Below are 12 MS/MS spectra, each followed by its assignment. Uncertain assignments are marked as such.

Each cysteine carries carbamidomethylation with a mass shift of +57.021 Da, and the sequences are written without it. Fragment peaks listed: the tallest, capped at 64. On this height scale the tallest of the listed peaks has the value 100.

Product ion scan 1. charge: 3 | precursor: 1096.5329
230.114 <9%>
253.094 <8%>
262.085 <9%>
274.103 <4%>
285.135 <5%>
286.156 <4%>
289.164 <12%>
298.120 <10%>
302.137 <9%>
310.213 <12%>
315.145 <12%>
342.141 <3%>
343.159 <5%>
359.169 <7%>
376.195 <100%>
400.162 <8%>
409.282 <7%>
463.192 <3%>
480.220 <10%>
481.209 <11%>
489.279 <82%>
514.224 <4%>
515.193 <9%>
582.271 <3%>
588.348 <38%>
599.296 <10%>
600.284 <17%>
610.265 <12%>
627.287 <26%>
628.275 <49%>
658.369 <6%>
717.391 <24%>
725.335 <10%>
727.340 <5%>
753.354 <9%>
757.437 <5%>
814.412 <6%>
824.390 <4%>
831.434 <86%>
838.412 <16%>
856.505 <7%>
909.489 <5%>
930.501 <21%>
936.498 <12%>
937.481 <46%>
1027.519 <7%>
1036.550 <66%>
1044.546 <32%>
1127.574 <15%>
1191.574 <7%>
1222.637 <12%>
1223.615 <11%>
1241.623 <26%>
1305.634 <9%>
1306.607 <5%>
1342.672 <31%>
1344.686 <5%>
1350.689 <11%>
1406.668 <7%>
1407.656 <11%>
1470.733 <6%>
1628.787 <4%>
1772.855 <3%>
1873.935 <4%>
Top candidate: LN[+0.9840]DHFPLVVWQTGSGTQTNM[+15.9949]NVNEVISNR - good
Ion assignments: 230.114 -> int. QT; 253.094 -> int. DH; 262.085 -> int. NM[+15.9949]; 285.135 -> int. HF; 286.156 -> int. VW; 289.164 -> y2; 310.213 -> int. PLV; 315.145 -> int. WQ; 359.169 -> y3-NH3; 376.195 -> y3; 400.162 -> int. DHF; 409.282 -> int. PLVV; 463.192 -> b4-H2O; 481.209 -> b4; 489.279 -> y4; 515.193 -> int. N[+0.9840]DHF; 588.348 -> y5; 600.284 -> a5; 610.265 -> b5-H2O; 628.275 -> b5; 717.391 -> y6; 814.412 -> y7-NH3; 831.434 -> y7; 838.412 -> b7; 909.489 -> a8; 930.501 -> y8; 937.481 -> b8; 1027.519 -> y9-NH3; 1036.550 -> b9; 1044.546 -> y9; 1191.574 -> y10; 1222.637 -> b10; 1241.623 -> y11-CH4SO; 1305.634 -> y11; 1342.672 -> y12-CH4SO; 1350.689 -> b11; 1406.668 -> y12; 1470.733 -> y13-CH4SO; 1772.855 -> y17-CH4SO

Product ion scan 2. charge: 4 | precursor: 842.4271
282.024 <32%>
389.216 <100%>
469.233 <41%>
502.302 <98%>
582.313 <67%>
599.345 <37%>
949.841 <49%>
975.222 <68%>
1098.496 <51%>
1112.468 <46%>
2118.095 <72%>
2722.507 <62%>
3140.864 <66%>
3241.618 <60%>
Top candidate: none found

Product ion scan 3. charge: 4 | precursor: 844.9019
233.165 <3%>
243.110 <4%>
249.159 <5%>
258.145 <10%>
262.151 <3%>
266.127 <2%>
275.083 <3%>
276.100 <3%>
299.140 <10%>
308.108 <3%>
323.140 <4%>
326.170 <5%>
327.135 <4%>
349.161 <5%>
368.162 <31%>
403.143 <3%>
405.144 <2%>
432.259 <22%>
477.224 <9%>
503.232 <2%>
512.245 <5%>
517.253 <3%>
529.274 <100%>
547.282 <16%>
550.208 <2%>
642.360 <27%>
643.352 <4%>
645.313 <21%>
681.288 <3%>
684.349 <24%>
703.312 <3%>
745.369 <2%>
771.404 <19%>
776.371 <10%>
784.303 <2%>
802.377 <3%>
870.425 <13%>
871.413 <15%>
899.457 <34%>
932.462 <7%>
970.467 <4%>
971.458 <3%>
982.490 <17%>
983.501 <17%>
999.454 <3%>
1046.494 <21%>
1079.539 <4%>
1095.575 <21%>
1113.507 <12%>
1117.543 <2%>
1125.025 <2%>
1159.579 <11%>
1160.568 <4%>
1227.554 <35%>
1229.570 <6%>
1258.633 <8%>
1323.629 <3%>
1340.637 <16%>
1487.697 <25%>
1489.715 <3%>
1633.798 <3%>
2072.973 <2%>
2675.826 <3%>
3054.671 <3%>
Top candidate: SAVPAPNHQPEVFCNQIFINNEWHDAVSR - good
Ion assignments: 243.110 -> int. NQ; 258.145 -> b3; 262.151 -> y2; 266.127 -> int. HQ; 275.083 -> int. CN; 308.108 -> int. FC; 326.170 -> int. PEV; 349.161 -> int. PNH; 432.259 -> y4; 477.224 -> int. PNHQ; 517.253 -> int. PAPNH; 529.274 -> y5-H2O; 547.282 -> y5; 550.208 -> int. FCNQ; 645.313 -> int. PAPNHQ; 684.349 -> y6; 703.312 -> int. PNHQPE; 870.425 -> y7; 982.490 -> b10-NH3; 983.501 -> b10-NH3 isotope; 999.454 -> y8; 1113.507 -> y9; 1125.025 -> y18 2+; 1227.554 -> y10; 1229.570 -> y20-NH3 2+; 1323.629 -> y11-NH3; 1340.637 -> y11; 1487.697 -> y12

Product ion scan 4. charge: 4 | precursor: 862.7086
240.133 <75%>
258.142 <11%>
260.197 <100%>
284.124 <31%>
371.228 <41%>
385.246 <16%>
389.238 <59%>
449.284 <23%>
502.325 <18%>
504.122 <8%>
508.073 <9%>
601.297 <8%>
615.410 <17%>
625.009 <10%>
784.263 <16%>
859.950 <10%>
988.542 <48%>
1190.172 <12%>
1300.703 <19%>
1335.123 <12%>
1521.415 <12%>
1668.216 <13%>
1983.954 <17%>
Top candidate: SEIAMP[+15.9949]GEVKADPAALMASLQLLPSPTPNLEIK - speculative; or IVVHM[+15.9949]AHALKPGEFGLASICNGGGGASALLIEKL selected as M+1 - speculative; or SEIAMPGEVKADPAALM[+15.9949]ASLQLLPSPTPNLEIK - speculative; or SEIAM[+15.9949]PGEVKADPAALMASLQLLPSPTPNLEIK - speculative
Ion assignments under the best match: 240.133 -> int. PAA; 260.197 -> y2; 284.124 -> int. ADP; 371.228 -> y3-H2O; 389.238 -> y3; 502.325 -> y4; 1300.703 -> y25-NH3 2+

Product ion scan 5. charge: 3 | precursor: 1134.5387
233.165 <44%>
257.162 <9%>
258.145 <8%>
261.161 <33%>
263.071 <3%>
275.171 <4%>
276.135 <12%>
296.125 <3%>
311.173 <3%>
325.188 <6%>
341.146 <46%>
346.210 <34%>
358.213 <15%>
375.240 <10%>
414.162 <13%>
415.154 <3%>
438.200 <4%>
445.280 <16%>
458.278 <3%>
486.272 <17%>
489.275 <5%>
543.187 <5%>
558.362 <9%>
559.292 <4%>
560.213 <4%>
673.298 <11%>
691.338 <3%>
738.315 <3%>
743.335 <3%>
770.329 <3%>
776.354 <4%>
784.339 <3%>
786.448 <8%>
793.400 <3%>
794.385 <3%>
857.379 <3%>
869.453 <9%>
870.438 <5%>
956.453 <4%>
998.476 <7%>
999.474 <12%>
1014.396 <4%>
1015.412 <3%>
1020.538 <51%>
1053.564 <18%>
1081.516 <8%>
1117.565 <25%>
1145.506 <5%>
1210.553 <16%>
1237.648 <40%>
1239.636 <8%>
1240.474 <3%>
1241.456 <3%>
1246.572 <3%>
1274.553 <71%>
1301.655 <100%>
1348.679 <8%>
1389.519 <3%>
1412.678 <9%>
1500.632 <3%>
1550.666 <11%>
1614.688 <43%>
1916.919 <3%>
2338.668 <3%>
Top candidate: GNVEGCGWERLINLSPEEEEATSFRAHGTR - speculative; or DPEGQPGGELM[+15.9949]LGGTDSKYYHGELSYLNVTR selected as M+2 - speculative
Another sequence also explains some of the peaks.
Ion assignments under the best match: 743.335 -> b13 2+; 956.453 -> b17 2+; 1916.919 -> y17

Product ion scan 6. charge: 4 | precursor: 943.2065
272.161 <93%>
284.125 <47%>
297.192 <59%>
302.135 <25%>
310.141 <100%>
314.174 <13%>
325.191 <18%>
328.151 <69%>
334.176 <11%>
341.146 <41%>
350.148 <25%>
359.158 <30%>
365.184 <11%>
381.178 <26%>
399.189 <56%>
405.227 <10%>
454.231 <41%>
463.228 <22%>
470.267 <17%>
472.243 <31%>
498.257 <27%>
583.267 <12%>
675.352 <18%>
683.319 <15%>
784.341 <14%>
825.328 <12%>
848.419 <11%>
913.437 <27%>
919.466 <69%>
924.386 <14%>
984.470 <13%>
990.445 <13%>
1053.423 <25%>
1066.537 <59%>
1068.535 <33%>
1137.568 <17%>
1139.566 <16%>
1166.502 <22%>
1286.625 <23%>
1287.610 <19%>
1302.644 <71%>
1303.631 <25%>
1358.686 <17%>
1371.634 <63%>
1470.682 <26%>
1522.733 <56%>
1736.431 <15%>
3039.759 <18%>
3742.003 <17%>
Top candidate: LGTAEIEDAM[+15.9949]ADHPAVPETAVIGYPHDIKGEAAFAF - tentative
Ion assignments: 272.161 -> b3; 284.125 -> int. TAE-H2O; 302.135 -> int. TAE; 310.141 -> int. PET-H2O; 314.174 -> int. AEI; 325.191 -> b4-H2O; 328.151 -> int. PET; 334.176 -> int. IGY; 350.148 -> int. DHP; 359.158 -> int. GTAE; 399.189 -> int. PETA; 405.227 -> int. HPAV; 454.231 -> b5-H2O; 463.228 -> int. PHDI; 472.243 -> b5; 498.257 -> int. PETAV; 1068.535 -> y10; 1302.644 -> y12; 1522.733 -> y14

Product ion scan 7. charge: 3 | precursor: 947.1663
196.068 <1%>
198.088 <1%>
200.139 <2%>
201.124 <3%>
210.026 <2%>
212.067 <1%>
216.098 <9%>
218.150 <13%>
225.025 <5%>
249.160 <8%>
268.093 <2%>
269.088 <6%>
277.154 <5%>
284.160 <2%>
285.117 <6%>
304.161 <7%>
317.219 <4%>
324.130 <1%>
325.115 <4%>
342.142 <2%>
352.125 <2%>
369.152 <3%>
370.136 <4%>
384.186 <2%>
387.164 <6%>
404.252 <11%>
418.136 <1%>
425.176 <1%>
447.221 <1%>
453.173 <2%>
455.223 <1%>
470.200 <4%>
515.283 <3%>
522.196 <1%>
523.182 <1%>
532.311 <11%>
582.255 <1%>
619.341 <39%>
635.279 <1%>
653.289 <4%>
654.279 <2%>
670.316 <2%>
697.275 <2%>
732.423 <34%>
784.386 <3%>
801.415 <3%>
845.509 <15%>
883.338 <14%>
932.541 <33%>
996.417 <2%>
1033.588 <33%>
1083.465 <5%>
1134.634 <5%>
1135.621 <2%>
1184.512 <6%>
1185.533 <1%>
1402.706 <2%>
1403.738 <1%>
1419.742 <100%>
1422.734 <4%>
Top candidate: ILFRPVASQLPRIYTSIGEDYDER selected as M+1 - good
Ion assignments: 304.161 -> y2; 582.255 -> y4; 697.275 -> y5; 883.338 -> y7; 996.417 -> y8; 1083.465 -> y9; 1184.512 -> y10; 1419.742 -> parent 2+

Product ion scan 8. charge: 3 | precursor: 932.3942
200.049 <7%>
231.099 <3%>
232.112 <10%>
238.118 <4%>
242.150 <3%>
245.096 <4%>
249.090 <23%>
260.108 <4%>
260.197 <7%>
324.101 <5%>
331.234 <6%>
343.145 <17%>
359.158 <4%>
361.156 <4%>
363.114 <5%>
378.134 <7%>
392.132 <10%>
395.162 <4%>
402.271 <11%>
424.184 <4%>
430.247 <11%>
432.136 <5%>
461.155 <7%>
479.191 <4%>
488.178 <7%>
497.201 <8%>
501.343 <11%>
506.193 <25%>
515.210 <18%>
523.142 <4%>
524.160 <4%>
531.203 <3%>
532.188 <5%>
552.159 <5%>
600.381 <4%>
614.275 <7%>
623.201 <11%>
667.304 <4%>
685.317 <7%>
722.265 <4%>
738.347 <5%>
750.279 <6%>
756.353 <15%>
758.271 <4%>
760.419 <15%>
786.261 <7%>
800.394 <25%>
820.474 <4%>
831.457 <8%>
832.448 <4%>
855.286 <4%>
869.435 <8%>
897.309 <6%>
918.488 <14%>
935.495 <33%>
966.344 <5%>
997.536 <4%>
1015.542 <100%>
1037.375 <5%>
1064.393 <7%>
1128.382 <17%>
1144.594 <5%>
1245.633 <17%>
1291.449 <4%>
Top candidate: M[+15.9949]TEQPMM[+31.9898]CAYCVTEPSAGSDVAAIK - tentative; or M[+15.9949]TEQPM[+31.9898]MCAYCVTEPSAGSDVAAIK - speculative
Positional isomers that this scan does not fully resolve.
Ion assignments under the best match: 231.099 -> int. TE; 232.112 -> int. CV-CO; 242.150 -> int. VAA; 249.090 -> b2; 260.108 -> int. CV; 260.197 -> y2; 324.101 -> int. YC; 331.234 -> y3; 343.145 -> int. CVT-H2O; 359.158 -> int. TEQ; 361.156 -> int. CVT; 378.134 -> b3; 392.132 -> int. PMM[+31.9898]; 402.271 -> y4; 488.178 -> b4-H2O; 501.343 -> y5; 506.193 -> b4; 515.210 -> int. PSAGSD; 552.159 -> int. PMM[+31.9898]C; 623.201 -> int. PMM[+31.9898]CA; 760.419 -> y8; 786.261 -> int. PMM[+31.9898]CAY; 831.457 -> y9; 897.309 -> b7; 918.488 -> y10; 997.536 -> y11-H2O; 1015.542 -> y11; 1128.382 -> b9; 1144.594 -> y12; 1245.633 -> y13; 1291.449 -> b10

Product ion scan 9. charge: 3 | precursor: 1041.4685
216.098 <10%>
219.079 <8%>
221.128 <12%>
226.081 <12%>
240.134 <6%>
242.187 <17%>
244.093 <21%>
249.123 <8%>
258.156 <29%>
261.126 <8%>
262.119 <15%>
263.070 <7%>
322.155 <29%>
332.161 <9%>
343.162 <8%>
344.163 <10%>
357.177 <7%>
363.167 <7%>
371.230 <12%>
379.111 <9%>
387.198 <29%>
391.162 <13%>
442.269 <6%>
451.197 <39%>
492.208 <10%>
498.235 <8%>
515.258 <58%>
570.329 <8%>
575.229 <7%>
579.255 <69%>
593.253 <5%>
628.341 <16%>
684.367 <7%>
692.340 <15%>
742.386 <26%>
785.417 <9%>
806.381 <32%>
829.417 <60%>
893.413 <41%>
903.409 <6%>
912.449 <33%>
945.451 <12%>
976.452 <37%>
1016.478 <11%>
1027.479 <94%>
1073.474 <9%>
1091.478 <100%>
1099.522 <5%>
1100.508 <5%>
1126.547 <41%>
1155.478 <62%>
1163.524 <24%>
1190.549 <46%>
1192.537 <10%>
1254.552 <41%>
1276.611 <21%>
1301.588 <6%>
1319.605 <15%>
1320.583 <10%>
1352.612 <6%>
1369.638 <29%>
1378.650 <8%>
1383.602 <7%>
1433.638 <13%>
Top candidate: LKEAQNTCAM[+15.9949]LTTFNEVDM[+31.9898]SNIQEMR - fair; or LKEAQNTCAM[+15.9949]LTTFNEVDMSNIQEM[+31.9898]R - speculative
Positional isomers that this scan does not fully resolve.
Ion assignments under the best match: 242.187 -> b2; 371.230 -> b3; 442.269 -> b4; 570.329 -> b5; 684.367 -> b6; 785.417 -> b7; 945.451 -> b8; 1016.478 -> b9; 1099.522 -> b10-CH4SO; 1155.478 -> y9; 1163.524 -> b10; 1254.552 -> y10; 1276.611 -> b11; 1383.602 -> y11

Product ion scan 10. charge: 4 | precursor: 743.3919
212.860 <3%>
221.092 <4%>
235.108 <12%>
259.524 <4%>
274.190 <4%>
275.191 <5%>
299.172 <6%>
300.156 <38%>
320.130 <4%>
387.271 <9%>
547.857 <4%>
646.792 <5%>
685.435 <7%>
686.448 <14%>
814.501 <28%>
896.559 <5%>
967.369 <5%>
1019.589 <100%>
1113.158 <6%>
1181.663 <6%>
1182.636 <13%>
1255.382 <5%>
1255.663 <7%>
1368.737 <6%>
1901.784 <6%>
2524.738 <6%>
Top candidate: SSLTSSVPGAPQLEEAPLTVKSDMSAIVR - speculative
Ion assignments: 274.190 -> y2; 387.271 -> y3

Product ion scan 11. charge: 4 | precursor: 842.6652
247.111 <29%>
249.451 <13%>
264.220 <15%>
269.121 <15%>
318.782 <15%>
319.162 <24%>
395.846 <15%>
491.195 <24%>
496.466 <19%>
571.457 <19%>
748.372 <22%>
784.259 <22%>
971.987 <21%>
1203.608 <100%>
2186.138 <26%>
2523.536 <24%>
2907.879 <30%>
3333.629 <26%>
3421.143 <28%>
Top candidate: TGTAASNLIEVFVDGQSVM[+15.9949]VEPGTTVLQACEK - tentative
Ion assignments: 748.372 -> y6; 1203.608 -> y11

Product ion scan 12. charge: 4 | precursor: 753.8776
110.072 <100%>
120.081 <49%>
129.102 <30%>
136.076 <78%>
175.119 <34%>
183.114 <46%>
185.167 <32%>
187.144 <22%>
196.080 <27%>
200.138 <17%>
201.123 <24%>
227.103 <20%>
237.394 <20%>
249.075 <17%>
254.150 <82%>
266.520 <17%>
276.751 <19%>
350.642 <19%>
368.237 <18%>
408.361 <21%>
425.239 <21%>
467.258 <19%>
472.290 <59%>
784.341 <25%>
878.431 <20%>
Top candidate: LSAVSGPAEYLQHSIVPTM[+15.9949]HYQDSLPR - tentative; or LSAVSGP[+15.9949]AEYLQHSIVPTMHYQDSLPR - speculative; or LSAVSGPAEYLQHSIVP[+15.9949]TMHYQDSLPR - speculative
Positional isomers that this scan does not fully resolve.
Ion assignments under the best match: 110.072 -> imm H; 136.076 -> imm Y; 175.119 -> y1; 183.114 -> b2-H2O; 201.123 -> b2; 254.150 -> b3-H2O; 472.290 -> y4; 878.431 -> y7

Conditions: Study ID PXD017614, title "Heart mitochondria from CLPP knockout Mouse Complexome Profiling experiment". The sample was sourced from Mus musculus. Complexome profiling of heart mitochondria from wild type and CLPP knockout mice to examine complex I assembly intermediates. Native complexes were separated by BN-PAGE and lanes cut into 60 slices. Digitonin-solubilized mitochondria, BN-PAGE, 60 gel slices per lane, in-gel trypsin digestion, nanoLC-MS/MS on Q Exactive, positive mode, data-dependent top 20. Cleavage enzyme: trypsin. The instrument in this experiment was Q Exactive. Fragment m/z values are singly charged equivalents where a charge could be assigned, and as recorded otherwise.